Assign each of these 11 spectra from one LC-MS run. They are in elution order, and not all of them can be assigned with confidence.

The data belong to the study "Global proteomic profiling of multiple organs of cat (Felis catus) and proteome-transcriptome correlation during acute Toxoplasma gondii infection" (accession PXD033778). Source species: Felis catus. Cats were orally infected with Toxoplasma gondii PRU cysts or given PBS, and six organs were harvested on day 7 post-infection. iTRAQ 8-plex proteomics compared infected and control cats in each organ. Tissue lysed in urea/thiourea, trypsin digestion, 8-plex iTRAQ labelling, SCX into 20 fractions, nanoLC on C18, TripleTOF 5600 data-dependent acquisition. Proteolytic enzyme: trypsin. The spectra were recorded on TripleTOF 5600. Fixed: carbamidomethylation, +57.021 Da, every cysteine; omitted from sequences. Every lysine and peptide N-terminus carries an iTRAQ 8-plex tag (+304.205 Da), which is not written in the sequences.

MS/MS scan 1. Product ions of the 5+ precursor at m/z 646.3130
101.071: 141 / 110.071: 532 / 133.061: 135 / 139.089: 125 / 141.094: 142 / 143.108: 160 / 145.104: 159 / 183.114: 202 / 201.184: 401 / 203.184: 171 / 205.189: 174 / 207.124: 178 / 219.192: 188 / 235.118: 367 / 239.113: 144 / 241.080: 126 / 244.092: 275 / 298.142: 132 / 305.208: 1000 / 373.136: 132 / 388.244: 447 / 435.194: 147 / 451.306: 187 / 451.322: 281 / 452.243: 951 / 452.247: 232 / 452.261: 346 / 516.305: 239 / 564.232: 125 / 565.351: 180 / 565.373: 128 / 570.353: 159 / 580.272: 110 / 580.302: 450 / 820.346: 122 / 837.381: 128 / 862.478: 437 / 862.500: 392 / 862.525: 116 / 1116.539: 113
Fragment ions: 451.322 = y1 +K | 565.351 = y2 +N | 862.500 = y5 +PAE | 452.247 = b1 +M[Oxidation] | 580.302 = b2 +Q | 516.305 = b2-CH4SO | 1116.539 = b7-CH4SO | 298.142 = internal PAE | 373.136 = internal DQE | 101.071 = immonium Q | 110.071 = immonium H
Suggested sequence: M[Oxidation]QVDQEEPHAEEQQQHTPAENK
Reliability: about even

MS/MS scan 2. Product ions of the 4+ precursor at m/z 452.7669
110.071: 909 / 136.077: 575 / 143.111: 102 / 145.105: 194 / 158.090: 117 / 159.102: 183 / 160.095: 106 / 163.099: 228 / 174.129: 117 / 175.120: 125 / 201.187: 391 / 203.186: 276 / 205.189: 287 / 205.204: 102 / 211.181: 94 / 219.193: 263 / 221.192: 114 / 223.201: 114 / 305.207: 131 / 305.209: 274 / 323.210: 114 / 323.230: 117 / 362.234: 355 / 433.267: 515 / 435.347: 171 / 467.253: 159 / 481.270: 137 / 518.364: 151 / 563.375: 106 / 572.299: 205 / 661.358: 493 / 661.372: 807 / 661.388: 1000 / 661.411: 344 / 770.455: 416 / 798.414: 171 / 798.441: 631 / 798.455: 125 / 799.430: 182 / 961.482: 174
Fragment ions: 362.234 = b1 +G | 433.267 = b2 +A | 661.388 = b4 +ID | 798.441 = b5 +H | 572.299 = b8-H2O 2+ | 518.364 = a3 | 110.071 = immonium H | 136.077 = immonium Y
Suggested sequence: GAIDHYVTPVK
Reliability: highly likely
Elemental formula: C69[13C]14H134N20[15N]2O22; Theoretical neutral mass: 1807.0453 Da; Precursor error: -3.8 ppm; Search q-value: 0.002

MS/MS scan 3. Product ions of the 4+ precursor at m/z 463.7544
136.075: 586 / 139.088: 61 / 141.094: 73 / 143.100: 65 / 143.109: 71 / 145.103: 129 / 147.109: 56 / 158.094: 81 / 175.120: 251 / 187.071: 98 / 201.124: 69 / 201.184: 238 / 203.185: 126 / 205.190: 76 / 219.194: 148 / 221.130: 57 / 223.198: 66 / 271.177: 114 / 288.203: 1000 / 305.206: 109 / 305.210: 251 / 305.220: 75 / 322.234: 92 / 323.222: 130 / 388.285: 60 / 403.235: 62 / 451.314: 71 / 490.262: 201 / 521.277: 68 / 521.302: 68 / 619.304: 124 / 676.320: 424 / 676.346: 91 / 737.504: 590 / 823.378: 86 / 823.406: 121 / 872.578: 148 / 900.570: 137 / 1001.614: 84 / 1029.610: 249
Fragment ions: 175.120 = y1 +R | 288.203 = y2 +L | 403.235 = y3 +D | 490.262 = y4 +S | 619.304 = y5 +E | 676.320 = y6 +G | 823.406 = y7 +F | 737.504 = b1 +K | 900.570 = b2 +Y | 1029.610 = b3 +E | 158.094 = y1-NH3 | 271.177 = y2-NH3 | 872.578 = a2 | 1001.614 = a3 | 187.071 = internal GE | 136.075 = immonium Y
Suggested sequence: KYEFGESDLR
Reliability: almost certain
Elemental formula: C69[13C]14H130N20[15N]2O25; Theoretical neutral mass: 1850.9988 Da; Precursor error: -5.5 ppm; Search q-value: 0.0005

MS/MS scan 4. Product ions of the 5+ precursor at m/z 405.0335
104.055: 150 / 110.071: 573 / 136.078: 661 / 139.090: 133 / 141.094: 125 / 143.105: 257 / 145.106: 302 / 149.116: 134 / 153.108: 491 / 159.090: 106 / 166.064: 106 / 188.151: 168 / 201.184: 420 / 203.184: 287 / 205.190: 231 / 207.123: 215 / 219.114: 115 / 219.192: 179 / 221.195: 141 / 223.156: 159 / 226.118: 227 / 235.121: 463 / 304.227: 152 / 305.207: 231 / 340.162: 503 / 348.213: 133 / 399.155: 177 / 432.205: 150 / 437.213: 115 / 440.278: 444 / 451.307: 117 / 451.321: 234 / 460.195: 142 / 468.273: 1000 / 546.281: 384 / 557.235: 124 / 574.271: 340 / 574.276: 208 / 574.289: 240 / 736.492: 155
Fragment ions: 451.321 = y1 +K | 736.492 = y4 +IAT | 468.273 = b1 +Y | 440.278 = a1 | 340.162 = internal PQN | 437.213 = internal PQNP | 574.271 = internal PQNPH | 104.055 = immonium M | 110.071 = immonium H | 136.078 = immonium Y
Suggested sequence: YMPQNPHIIATK
Reliability: highly likely
Elemental formula: C78[13C]14H149N23[15N]2O23S; Theoretical neutral mass: 2020.1389 Da; Precursor error: -3.9 ppm; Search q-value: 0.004

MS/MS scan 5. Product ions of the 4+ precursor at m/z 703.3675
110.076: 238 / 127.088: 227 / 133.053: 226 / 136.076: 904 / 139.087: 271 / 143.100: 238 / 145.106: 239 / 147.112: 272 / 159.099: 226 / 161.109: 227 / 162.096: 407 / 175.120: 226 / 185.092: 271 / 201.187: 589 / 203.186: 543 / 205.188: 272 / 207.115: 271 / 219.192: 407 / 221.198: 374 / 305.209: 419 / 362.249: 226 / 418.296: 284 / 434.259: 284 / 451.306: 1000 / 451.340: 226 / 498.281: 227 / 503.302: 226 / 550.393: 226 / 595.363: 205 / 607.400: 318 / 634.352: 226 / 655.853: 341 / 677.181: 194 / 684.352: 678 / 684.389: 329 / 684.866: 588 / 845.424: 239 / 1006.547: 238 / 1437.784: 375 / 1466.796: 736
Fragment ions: 550.393 = y2 +VK | 607.400 = y3 +G | 434.259 = b1 +E | 655.853 = b6 2+ | 1466.796 = b8 +GV | 136.076 = immonium Y
Suggested sequence: EKEAEDGVIAYDDCGVK
Reliability: highly likely
Elemental formula: C100[13C]21H196N29[15N]3O41S; Theoretical neutral mass: 2809.4572 Da; Precursor error: -5.8 ppm; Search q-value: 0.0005

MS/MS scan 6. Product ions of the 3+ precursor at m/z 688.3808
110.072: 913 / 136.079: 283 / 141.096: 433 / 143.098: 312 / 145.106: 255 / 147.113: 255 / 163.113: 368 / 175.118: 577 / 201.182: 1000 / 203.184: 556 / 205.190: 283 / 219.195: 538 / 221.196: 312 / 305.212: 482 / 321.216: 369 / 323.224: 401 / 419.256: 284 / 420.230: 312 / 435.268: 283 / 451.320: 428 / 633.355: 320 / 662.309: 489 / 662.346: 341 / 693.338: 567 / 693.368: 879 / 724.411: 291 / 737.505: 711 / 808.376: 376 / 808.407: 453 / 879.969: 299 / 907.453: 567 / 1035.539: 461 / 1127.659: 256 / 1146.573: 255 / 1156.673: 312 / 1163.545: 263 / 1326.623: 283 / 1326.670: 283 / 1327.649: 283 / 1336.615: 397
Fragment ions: 175.118 = y1 +R | 435.268 = y3 +FL | 808.376 = y6 +DEE | 907.453 = y7 +V | 1163.545 = y9 +QQ | 1326.623 = y10 +Y | 737.505 = b1 +K | 1156.673 = b4 +YQQ | 879.969 = b9-NH3 2+ | 305.212 = tag ion
Suggested sequence: KYQQVDEEFLR
Reliability: almost certain
Elemental formula: C79[13C]14H147N23[15N]2O27; Theoretical neutral mass: 2062.1309 Da; Precursor error: -5.0 ppm; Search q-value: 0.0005

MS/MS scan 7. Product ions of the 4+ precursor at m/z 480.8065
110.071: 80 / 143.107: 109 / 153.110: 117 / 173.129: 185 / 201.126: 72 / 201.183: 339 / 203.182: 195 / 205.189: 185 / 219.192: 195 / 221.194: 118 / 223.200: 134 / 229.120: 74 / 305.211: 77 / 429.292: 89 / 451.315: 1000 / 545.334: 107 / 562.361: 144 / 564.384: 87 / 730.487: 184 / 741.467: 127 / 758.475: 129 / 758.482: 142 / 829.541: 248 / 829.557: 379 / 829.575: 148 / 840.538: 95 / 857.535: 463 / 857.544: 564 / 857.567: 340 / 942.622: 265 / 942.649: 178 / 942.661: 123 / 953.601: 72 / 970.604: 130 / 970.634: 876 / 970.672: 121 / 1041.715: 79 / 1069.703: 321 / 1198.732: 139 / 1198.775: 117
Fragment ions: 451.315 = y1 +K | 562.361 = b2 +TR | 758.482 = b4 +PV | 857.544 = b5 +V | 970.634 = b6 +I | 1069.703 = b7 +V | 545.334 = b2-NH3 | 953.601 = b6-NH3 | 730.487 = a4 | 829.557 = a5 | 229.120 = internal VE | 305.211 = tag ion
Suggested sequence: TRPVVIVEASLK
Reliability: almost certain
Elemental formula: C73[13C]14H154N22[15N]2O23; Theoretical neutral mass: 1919.2029 Da; Precursor error: -3.1 ppm; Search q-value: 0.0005

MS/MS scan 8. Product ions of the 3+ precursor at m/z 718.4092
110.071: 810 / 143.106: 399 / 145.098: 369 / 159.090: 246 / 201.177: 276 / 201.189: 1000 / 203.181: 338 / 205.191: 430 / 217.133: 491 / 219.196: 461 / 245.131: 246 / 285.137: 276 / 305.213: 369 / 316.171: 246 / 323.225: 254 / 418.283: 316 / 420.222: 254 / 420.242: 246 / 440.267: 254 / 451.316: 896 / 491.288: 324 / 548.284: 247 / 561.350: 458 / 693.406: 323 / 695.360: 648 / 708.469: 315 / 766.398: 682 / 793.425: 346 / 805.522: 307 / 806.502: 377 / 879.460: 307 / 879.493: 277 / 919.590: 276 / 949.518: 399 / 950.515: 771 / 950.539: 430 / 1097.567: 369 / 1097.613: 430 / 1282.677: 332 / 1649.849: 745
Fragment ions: 451.316 = y1 +K | 806.502 = y4 +INQ | 919.590 = y5 +L | 420.242 = b1 +D | 695.360 = b3 +QF | 766.398 = b4 +A | 879.493 = b5 +L | 950.515 = b6 +A | 1097.613 = b7 +F | 110.071 = immonium H | 305.213 = tag ion
Suggested sequence: DQFALAFHLINQK
Reliability: almost certain
Elemental formula: C86[13C]14H157N25[15N]2O25; Theoretical neutral mass: 2152.2254 Da; Precursor error: -9.1 ppm; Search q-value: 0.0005

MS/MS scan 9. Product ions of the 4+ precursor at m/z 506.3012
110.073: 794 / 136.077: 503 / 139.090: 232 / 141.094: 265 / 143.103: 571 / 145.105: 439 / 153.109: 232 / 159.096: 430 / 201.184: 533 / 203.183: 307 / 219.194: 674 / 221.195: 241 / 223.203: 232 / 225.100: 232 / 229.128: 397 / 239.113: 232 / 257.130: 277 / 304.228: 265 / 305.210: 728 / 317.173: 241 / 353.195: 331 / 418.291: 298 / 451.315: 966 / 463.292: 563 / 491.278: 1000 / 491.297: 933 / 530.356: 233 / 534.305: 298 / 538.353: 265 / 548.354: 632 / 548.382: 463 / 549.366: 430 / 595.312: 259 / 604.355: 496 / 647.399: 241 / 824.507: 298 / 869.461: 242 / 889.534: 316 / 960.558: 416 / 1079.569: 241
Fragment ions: 451.315 = y1 +K | 548.382 = y2 +P | 824.507 = y4 +LY | 463.292 = y5 2+ +T | 491.297 = b1 +W | 889.534 = b5 | 110.073 = immonium H | 136.077 = immonium Y
Suggested sequence: WILTAAHTLYPK
Reliability: almost certain
Elemental formula: C83[13C]14H152N22[15N]2O22; Theoretical neutral mass: 2021.1923 Da; Precursor error: -8.2 ppm; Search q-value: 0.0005

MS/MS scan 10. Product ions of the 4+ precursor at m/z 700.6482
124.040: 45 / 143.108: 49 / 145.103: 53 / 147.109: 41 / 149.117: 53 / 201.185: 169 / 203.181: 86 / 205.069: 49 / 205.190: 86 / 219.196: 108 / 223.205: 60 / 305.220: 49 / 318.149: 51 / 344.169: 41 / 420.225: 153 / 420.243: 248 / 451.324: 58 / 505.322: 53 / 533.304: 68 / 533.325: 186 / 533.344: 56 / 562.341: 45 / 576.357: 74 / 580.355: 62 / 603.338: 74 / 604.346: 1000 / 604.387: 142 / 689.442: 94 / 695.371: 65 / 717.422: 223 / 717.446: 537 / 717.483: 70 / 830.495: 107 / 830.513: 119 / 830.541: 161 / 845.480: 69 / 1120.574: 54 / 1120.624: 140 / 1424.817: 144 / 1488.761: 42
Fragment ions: 451.324 = y1 +K | 580.355 = y2 +E | 1424.817 = y7 | 420.243 = b1 +D | 533.325 = b2 +L | 717.446 = b4 +AI | 830.541 = b5 +L | 562.341 = y2-H2O | 505.322 = a2 | 576.357 = a3 | 318.149 = internal LGM[Oxidation]
Suggested sequence: DLAILLGM[Oxidation]LDPAEKDEK
Reliability: highly likely
Elemental formula: C103[13C]21H211N28[15N]3O38S; Theoretical neutral mass: 2798.5868 Da; Precursor error: -8.2 ppm; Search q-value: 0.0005

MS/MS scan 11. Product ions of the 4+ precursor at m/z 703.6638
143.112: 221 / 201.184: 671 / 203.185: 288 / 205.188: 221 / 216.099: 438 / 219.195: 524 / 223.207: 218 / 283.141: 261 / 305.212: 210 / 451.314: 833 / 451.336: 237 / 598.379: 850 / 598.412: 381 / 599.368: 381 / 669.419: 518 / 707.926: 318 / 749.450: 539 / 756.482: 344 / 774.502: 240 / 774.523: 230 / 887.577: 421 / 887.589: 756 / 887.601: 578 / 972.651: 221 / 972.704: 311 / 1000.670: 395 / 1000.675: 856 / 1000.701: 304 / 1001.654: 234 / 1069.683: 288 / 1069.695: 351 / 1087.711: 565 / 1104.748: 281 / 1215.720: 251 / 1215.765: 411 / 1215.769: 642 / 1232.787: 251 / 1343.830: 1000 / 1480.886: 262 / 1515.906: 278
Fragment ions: 451.314 = y1 +K | 598.379 = y2 +F | 669.419 = y3 +A | 774.523 = b4 | 887.601 = b5 +L | 1000.675 = b6 +I | 1087.711 = b7 +S | 1215.769 = b8 +Q | 1343.830 = b9 +Q | 707.926 = b10 2+ +A | 1515.906 = b11 +T | 1069.695 = b7-H2O | 749.450 = b11-H2O 2+ | 305.212 = tag ion
Suggested sequence: RLVTLISQQATLLASNEAFK
Reliability: almost certain
Elemental formula: C112[13C]14H215N33[15N]2O36; Theoretical neutral mass: 2810.6479 Da; Precursor error: -7.8 ppm; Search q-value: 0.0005